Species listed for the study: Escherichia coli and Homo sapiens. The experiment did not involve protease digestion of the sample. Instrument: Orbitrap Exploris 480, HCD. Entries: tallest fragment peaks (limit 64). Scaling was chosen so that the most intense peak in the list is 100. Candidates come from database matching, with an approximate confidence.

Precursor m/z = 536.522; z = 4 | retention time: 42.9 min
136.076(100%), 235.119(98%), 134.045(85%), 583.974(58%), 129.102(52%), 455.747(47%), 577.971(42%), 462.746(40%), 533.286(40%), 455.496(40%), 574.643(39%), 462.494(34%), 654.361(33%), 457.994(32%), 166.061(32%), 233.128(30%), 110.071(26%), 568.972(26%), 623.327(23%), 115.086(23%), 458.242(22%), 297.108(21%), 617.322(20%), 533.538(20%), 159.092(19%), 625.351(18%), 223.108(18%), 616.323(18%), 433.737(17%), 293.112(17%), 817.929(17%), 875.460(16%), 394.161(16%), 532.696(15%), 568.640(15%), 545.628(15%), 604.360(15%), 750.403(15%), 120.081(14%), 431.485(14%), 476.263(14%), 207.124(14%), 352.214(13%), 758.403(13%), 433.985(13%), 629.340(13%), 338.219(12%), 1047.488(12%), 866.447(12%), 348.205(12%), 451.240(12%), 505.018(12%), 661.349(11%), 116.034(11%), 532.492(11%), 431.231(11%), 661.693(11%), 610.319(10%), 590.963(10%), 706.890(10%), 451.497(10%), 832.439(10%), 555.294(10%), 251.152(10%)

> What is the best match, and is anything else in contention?
PHLQKVFDRYKSYSPYD 99%

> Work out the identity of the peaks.
110.071 -> imm(H), 116.034 -> y1-H2O, 120.081 -> imm(F), 134.045 -> y1, 136.076 -> imm(Y), 207.124 -> a2, 235.119 -> b2, 297.108 -> y2, 348.205 -> b3, 352.214 -> b6^2, 394.161 -> y3, 458.242 -> b4-H2O, 476.263 -> b4, 583.974 -> b14^3, 604.360 -> b5, 616.323 -> b15^3, 706.890 -> b11^2, 750.403 -> b12^2, 866.447 -> b14-H2O^2, 875.460 -> b14^2

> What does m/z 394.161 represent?
That peak, m/z 394.161, is y3: the last 3 residues (PYD), charge 1+.

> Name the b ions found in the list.
b2, b3, b4, b5, b6, b11, b12, b14 and b15.

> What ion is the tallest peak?
m/z 136.076 corresponds to imm(Y), i.e. the immonium ion of tyrosine.